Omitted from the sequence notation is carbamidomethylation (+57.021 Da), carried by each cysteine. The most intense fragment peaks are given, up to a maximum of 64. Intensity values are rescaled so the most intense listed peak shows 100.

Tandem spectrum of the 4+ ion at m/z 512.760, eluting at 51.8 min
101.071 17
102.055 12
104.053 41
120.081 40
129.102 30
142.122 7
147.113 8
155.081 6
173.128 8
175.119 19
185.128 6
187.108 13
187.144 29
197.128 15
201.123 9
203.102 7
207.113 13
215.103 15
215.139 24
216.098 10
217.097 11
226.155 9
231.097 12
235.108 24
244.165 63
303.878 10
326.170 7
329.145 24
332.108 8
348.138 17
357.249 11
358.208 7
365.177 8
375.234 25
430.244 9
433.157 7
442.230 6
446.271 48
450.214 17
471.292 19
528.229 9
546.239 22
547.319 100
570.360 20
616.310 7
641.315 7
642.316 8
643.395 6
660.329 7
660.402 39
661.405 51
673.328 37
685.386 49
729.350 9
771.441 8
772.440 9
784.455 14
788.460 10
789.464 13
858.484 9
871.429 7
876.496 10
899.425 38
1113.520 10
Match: FSMPGFKGEGPEVDVNLPK
Confidence: 90%
Theoretical neutral mass: 2047.0085 Da
Share of listed intensity explained: 37%
Backbone bonds with an ion: 8 of 18
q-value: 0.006
Observed mass: 2047.011 Da
What each peak is:
| m/z | ion |
|---|---|
| 102.055 | immonium E |
| 104.053 | immonium M |
| 120.081 | immonium F |
| 129.102 | y1-H2O+ |
| 147.113 | y1+ |
| 207.113 | a2+ |
| 217.097 | b2-H2O+ |
| 226.155 | y2-H2O+ |
| 235.108 | b2+ |
| 244.165 | y2+ |
| 326.170 | int(PEV) |
| 329.145 | int(DVN) |
| 348.138 | b3-H2O+ |
| 357.249 | y3+ |
| 430.244 | int(PGFK) |
| 442.230 | int(DVNL) |
| 471.292 | y4+ |
| 570.360 | y5+ |
| 616.310 | int(PGFKGE) |
| 685.386 | y6+ |
| 784.455 | y7+ |
Probably mixed in: ITESDLSQLTASIR (3+, m/z 511.94): y1+ 175.119, b2+ 215.139, y3+ 375.234, y4+ 446.271, b5+ 546.239, y5+ 547.319, y6+ 660.402, y7+ 788.460

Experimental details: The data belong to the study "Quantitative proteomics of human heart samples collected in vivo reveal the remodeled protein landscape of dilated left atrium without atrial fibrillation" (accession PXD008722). Sampled organism(s): Homo sapiens. Enzyme: trypsin. Acquired on Q Exactive with HCD.